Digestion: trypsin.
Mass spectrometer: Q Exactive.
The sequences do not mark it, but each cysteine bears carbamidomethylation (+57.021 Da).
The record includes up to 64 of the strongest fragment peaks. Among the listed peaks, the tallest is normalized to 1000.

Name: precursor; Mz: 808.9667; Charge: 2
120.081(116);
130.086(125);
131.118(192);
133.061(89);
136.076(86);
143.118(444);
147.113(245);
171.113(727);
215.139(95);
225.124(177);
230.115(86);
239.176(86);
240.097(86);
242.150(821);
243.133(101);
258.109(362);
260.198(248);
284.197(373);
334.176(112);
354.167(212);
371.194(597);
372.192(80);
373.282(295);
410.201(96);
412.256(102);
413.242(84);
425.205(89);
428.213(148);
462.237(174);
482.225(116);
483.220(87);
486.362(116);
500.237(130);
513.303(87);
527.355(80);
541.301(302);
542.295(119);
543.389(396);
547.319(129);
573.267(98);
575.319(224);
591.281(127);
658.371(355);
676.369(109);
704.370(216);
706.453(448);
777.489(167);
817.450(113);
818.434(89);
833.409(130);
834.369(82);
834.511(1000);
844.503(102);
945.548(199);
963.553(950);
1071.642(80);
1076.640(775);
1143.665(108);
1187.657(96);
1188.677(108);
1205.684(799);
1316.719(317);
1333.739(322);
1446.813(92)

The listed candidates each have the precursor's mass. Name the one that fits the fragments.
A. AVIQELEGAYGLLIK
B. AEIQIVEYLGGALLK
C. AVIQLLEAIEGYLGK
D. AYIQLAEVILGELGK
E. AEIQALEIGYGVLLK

A, namely AVIQELEGAYGLLIK. Matched ions (b and y): 17 for A, 5 for B, 7 for C, 1 for D and 3 for E.

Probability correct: 0.99
Assignments: y8 at 834.511, y9 at 963.553, internal-IQ at 242.150, y11 at 1205.684, y10 at 1076.640, b2 at 171.113, internal-IQE at 371.194, y6 at 706.453, a2 at 143.118, y5 at 543.389, b3 at 284.197, internal-QE at 258.109, y12-H2O++ at 658.371, y12 at 1333.739, y12-NH3 at 1316.719, b5 at 541.301, y3 at 373.282, y2 at 260.198, y1 at 147.113, y9-H2O at 945.548, internal-EL-H2O at 225.124, y7 at 777.489, internal-QELE at 500.237, y1-NH3 at 130.086, y4 at 486.362, internal-YGL at 334.176, b4 at 412.256, internal-EL at 243.133, internal-EL-CO at 215.139, y13 at 1446.813, a5 at 513.303, internal-QE-H2O at 240.097, Y immonium at 136.076, internal-QE-CO at 230.115